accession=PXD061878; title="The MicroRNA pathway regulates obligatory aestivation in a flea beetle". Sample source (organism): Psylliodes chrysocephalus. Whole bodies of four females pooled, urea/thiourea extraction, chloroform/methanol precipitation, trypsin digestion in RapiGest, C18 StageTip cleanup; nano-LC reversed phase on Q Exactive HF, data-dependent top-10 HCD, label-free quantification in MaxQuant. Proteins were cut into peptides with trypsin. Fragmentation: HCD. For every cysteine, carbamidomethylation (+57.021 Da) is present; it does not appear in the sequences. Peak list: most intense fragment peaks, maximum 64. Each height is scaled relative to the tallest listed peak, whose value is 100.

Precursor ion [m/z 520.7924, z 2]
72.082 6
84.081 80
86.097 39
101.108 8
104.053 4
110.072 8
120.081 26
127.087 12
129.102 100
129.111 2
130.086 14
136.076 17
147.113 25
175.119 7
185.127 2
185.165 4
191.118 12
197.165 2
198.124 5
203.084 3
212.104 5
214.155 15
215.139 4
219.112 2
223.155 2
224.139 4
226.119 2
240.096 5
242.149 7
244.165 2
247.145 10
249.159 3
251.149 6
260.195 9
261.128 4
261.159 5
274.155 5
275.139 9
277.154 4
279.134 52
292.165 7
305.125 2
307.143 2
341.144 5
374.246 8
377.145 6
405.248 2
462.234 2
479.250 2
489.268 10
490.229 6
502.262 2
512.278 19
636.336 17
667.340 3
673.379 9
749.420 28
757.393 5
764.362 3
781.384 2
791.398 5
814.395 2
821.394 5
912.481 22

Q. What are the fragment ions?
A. 84.081 -> immonium K-NH3, 86.097 -> immonium L/I, 101.108 -> a1, 120.081 -> immonium F, 129.102 -> y1-H2O, 130.086 -> y1-NH3, 136.076 -> immonium Y, 147.113 -> y1, 260.195 -> y2, 274.155 -> b2-H2O, 275.139 -> b2-NH3, 292.165 -> b2, 374.246 -> y3, 377.145 -> internal-FDN, 405.248 -> b3, 489.268 -> y4, 490.229 -> internal-IFDN, 512.278 -> prec-NH3++, 636.336 -> y5, 667.340 -> b5, 749.420 -> y6, 764.362 -> b6-NH3, 781.384 -> b6, 912.481 -> y7

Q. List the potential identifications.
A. KYIFDNIK
ID confidence: secure, 99%

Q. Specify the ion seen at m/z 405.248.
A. m/z 405.248 is assigned as b3, that is, the first 3 residues (KYI), charge 1+.

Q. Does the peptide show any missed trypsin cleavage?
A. 1, on the C-terminal side of K1.

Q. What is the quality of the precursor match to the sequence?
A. A theoretical m/z of 520.7924 puts the error at 0.0 ppm.